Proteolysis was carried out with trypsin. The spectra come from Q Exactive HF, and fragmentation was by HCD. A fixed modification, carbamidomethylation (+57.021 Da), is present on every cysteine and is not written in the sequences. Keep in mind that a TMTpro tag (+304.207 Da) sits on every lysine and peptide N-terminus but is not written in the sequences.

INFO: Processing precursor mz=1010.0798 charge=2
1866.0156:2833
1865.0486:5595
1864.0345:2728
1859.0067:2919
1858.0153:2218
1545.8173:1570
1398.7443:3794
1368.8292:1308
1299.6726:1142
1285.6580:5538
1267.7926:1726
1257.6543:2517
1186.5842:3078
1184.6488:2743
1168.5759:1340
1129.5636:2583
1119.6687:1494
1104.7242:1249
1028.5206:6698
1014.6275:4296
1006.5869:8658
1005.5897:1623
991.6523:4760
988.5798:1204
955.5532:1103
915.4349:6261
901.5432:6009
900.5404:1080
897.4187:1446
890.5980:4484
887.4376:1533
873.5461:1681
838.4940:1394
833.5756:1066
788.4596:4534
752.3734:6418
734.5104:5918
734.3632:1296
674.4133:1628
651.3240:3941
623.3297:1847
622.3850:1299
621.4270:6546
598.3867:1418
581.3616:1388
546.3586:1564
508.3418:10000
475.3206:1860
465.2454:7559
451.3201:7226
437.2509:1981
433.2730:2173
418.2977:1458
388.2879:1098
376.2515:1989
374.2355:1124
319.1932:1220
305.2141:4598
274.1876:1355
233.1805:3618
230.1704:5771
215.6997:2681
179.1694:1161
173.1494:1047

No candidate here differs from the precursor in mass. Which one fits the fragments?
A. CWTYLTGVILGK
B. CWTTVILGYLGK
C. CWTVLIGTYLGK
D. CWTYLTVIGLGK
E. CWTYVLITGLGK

Answer: A
The counts of b and y ions that match are 19 for A, 9 for B, 9 for C, 15 for D and 11 for E.

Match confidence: confident, 99%
What each peak is: cleaved tag = 305.21 | a(1) = 437.25 | y(1) = 451.32 | b(1) = 465.25 | y(2) = 508.34 | y(3) = 621.43 | a(2) = 623.33 | b(2) = 651.32 | b(3)-H2O = 734.36 | y(4) = 734.51 | b(3) = 752.37 | y(5) = 833.58 | a(4) = 887.44 | y(6) = 890.60 | b(4)-H2O = 897.42 | b(4) = 915.43 | y(7) = 991.65 | b(5) = 1028.52 | y(8) = 1104.72 | b(6) = 1129.56 | b(7)-H2O = 1168.58 | b(7) = 1186.58 | a(8) = 1257.65 | y(9) = 1267.79 | b(8) = 1285.66 | y(10) = 1368.83 | b(9) = 1398.74
Probably co-isolated: GALQNIIPASTGAAK [z=2] - b(2) = 433.27 | b(3) = 546.36 | b(4) = 674.41 | b(5) = 788.46 | y(6) = 838.49 | b(6) = 901.54 | y(8) = 1006.59 | b(7) = 1014.63 | y(9) = 1119.67